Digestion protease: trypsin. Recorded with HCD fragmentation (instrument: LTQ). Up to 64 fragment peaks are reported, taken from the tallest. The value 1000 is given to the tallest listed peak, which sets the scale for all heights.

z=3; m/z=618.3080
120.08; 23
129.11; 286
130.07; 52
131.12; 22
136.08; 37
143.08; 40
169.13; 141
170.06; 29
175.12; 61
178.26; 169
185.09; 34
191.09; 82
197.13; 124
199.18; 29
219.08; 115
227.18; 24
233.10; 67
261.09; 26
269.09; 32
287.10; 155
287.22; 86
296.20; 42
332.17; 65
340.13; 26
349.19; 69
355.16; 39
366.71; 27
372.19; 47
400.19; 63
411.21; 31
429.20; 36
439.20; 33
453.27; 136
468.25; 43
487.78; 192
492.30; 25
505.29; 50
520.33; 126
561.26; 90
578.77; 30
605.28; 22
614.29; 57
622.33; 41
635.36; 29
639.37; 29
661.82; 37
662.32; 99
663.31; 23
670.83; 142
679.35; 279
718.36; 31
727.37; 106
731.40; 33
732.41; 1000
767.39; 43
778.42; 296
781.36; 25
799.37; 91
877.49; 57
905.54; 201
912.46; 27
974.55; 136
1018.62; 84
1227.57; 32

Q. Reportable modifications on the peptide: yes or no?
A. None to report.

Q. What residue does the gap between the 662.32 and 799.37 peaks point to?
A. The residue mass of histidine (H) is 137.06, which matches the gap of 137.05.

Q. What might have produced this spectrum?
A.
#1 DGNIILADEIHTPDSSR - 0.99

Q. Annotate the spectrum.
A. 175.12 y1+ | 269.09 b3-H2O+ | 287.10 b3+ | 349.19 y3+ | 372.19 a4+ | 400.19 b4+ | 429.20 LADE internal | 561.26 y5+ | 578.77 y10++ | 605.28 y11-H2O++ | 614.29 y11++ | 661.82 y12-H2O++ | 662.32 y6+ | 670.83 y12++ | 718.36 y13-H2O++ | 727.37 y13++ | 781.36 y7-H2O+ | 799.37 y7+ | 912.46 y8+ | 1227.57 y11+

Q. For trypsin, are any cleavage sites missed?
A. The peptide contains none.

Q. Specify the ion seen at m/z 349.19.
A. m/z 349.19 is labelled y3+, which refers to the last 3 residues (SSR), charge 1+.